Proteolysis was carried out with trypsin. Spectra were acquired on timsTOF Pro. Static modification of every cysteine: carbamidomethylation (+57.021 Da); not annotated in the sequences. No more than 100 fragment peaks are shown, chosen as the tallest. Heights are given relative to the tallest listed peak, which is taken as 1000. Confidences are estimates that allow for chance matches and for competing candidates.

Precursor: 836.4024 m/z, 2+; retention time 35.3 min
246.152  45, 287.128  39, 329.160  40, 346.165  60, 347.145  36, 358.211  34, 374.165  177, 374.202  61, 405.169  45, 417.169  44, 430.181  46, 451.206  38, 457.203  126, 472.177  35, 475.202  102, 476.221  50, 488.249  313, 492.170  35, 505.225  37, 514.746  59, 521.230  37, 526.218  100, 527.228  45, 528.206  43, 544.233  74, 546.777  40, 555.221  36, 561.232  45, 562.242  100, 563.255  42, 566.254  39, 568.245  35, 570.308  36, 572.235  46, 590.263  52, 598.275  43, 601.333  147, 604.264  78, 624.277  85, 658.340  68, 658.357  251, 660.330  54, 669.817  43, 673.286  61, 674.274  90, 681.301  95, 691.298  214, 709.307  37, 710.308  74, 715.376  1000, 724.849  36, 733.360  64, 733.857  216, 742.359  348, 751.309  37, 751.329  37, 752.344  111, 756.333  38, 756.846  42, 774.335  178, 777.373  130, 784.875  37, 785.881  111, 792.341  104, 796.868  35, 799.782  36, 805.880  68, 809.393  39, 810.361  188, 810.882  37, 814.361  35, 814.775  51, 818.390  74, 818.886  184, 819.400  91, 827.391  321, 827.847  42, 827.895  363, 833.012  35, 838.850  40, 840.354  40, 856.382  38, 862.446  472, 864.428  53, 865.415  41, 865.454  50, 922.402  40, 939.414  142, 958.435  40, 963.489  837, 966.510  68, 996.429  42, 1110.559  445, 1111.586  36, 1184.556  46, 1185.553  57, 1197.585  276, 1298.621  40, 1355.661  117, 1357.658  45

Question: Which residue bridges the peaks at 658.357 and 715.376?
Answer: The observed gap, 57.019, agrees with the residue mass of glycine (G), 57.021.

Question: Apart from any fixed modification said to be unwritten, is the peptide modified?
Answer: Nope.

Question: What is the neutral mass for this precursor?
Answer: Multiplying (m/z − 1.00728) by 2 gives a neutral mass of 1670.790 Da.

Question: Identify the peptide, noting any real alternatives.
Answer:
- TSQGTSFTFGGLNQAR: firm

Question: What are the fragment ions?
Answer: 246.152 = y2, 488.249 = y4, 601.333 = y5, 658.357 = y6, 715.376 = y7, 862.446 = y8, 963.489 = y9, 1110.559 = y10, 1197.585 = y11, 1298.621 = y12, 1355.661 = y13, 742.359 = y14²⁺, 785.881 = y15²⁺, 374.165 = b4, 475.202 = b5, 562.242 = b6, 709.307 = b7, 810.361 = b8, 1184.556 = b12, 546.777 = y10-H2O²⁺, 669.817 = y13-NH3²⁺, 733.360 = y14-H2O²⁺, 733.857 = y14-NH3²⁺, 777.373 = y15-NH3²⁺, 457.203 = b5-H2O, 544.233 = b6-H2O, 691.298 = b7-H2O, 792.341 = b8-H2O, 939.414 = b9-H2O, 996.429 = b10-H2O, 827.391 = prec-H2O²⁺, 827.895 = prec-NH3²⁺, 1185.553 = b12 isotope

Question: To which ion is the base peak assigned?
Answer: Assignment for m/z 715.376: y7, i.e. the last 7 residues (GGLNQAR), charge 1+.

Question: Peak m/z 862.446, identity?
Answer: The peak at m/z 862.446 belongs to y8, i.e. the last 8 residues (FGGLNQAR), charge 1+.

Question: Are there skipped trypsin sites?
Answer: Zero missed sites.